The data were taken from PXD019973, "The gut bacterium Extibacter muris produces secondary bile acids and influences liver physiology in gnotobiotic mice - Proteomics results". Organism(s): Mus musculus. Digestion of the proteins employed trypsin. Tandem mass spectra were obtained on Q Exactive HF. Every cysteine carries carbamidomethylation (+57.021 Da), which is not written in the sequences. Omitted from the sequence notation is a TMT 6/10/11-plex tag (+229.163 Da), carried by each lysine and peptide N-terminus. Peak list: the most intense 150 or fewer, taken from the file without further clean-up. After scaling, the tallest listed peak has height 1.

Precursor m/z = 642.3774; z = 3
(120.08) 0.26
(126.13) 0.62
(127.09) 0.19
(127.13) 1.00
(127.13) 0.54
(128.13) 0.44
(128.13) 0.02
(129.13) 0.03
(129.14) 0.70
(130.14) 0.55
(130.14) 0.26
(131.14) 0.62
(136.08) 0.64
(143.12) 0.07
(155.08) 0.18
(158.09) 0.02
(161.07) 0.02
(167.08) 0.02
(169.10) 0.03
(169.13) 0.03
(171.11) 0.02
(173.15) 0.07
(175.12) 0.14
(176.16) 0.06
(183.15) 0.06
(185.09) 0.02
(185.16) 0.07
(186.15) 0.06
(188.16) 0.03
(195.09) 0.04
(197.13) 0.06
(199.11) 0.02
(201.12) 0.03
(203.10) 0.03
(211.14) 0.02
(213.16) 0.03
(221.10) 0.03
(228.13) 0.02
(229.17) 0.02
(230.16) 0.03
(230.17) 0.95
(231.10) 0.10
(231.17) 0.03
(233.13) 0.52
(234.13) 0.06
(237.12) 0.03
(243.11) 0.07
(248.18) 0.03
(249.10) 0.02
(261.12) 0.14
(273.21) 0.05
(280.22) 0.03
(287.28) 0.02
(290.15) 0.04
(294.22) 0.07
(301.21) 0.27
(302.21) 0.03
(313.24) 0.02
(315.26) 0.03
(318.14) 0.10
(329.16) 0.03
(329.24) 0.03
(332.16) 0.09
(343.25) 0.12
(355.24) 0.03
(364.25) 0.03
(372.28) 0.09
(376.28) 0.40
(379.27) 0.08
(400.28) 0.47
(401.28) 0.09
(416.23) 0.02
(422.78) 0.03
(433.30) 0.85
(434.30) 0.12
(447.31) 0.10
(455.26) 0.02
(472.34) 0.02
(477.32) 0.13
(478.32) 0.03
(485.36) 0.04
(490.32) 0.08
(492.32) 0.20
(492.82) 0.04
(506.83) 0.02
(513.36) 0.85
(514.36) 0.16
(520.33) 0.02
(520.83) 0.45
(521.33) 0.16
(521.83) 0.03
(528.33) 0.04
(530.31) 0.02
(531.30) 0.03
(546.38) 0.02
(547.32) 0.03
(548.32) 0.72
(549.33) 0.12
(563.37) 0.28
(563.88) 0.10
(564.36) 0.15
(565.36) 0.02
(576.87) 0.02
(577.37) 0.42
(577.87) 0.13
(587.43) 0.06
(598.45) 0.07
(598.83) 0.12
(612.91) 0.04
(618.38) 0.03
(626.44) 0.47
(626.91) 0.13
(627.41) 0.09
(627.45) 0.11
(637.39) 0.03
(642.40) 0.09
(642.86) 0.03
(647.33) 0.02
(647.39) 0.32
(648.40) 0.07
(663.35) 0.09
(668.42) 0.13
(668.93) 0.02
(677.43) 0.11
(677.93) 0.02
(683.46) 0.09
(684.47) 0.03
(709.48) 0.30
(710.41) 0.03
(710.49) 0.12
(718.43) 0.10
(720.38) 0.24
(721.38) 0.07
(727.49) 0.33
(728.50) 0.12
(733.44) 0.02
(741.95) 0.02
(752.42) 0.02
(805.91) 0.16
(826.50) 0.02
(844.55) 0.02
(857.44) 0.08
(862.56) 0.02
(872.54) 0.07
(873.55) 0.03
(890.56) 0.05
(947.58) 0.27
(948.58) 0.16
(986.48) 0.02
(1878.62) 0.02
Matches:
1) AVLITYGPYAVN(deam)GK 99%
Mods: deamidation on N12
Elemental formula: C85[13C]8H147N17[15N]2O24
Intensity explained: 70%
Backbone bonds with an ion: 12 of 13
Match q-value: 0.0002
Residues the ladder does not order: P8-Y9
Peaks accounted for: 126.13: reporter ion; 127.09: internal GP-CO; 127.13: reporter ion; 127.13: reporter ion; 128.13: reporter ion; 128.13: reporter ion; 129.13: reporter ion; 129.14: reporter ion; 130.14: reporter ion; 130.14: reporter ion; 131.14: reporter ion; 136.08: Imm-Y; 143.12: internal AV-CO; 155.08: internal GP; 171.11: internal AV; 185.16: internal VL-CO; 213.16: internal VL; 230.17: whole tag; 231.17: whole tag isotope; 233.13: internal PY-CO; 234.13: internal PY-CO isotope; 261.12: internal PY; 273.21: a1; 301.21: b1; 302.21: b1 isotope; 318.14: internal YGP; 332.16: internal PYA; 372.28: a2; 376.28: y1; 400.28: b2; 401.28: b2 isotope; 433.30: y2; 434.30: y2 isotope; 485.36: a3; 513.36: b3; 514.36: b3 isotope; 530.31: y3-H2O; 531.30: y3-NH3; 548.32: y3; 549.33: y3 isotope; 598.45: a4; 626.44: b4; 627.45: b4 isotope; 647.39: y4; 648.40: y4 isotope; 709.48: b5-H2O; 710.49: b5-H2O isotope; 718.43: y5; 727.49: b5; 728.50: b5 isotope; 862.56: a6; 872.54: b6-H2O; 873.55: b6-H2O isotope; 890.56: b6; 947.58: b7; 948.58: b7 isotope